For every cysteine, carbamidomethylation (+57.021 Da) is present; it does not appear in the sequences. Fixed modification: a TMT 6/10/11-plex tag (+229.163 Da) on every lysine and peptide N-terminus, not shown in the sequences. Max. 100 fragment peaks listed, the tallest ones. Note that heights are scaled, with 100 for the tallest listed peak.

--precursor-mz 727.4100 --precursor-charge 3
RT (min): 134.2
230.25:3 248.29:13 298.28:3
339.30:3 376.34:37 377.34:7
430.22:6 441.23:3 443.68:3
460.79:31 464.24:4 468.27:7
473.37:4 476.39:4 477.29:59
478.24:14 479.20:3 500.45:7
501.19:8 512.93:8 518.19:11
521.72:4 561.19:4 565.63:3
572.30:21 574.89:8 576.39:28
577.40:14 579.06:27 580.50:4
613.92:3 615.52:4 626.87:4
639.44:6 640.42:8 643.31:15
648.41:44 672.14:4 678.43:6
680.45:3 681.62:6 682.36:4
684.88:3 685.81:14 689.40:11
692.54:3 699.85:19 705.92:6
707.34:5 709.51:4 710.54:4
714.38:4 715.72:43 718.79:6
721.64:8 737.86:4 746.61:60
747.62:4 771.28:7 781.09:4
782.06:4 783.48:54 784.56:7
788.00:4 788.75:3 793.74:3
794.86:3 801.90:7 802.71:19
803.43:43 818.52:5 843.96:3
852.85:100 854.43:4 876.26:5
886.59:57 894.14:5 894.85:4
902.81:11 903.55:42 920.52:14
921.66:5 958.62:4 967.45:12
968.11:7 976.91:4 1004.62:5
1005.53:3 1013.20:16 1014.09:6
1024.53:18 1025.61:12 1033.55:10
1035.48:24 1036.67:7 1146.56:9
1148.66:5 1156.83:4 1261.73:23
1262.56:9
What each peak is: 376.34 y1 +K | 477.29 y2 +T | 576.39 y3 +V | 689.40 y4 +L | 818.52 y5 +E | 1156.83 y8 +PLQ | 579.06 y8++ | 643.31 y9++ +Q | 699.85 y10++ +N | 464.24 b2 +SF | 1024.53 b7 | 746.61 b11++ | 852.85 b13++ +LV | 902.81 b14++ +T | 377.34 y1 M+1 | 478.24 y2 M+1 | 577.40 y3 M+1 | 1025.61 b7 M+1
Likeliest peptide: SFGNFNQPLQELVTK (high)
Mods: only the fixed ones
Formula: C94[13C]8H160N22[15N]2O28
Mass error: +1.8 ppm
Share of listed intensity explained: 36%
Protein match: Uncharacterized protein (PAPYR_9478, A0ABQ8UFC5)
Protein's organism: Paratrimastix pyriformis
Order not fixed by the main ion series: S1-F2, G3-F5, P8-Q10

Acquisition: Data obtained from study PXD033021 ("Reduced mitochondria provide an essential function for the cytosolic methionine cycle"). In terms of species, the sample is from Paratrimastix pyriformis. Sample conditions: material: cells; tmt channels: differential centrifugation subcellular fractions (LOPIT). Protease for the digest: trypsin. The instrument was Orbitrap Fusion, and the fragmentation method was CID. Fragment tolerance: 0.5 m/z.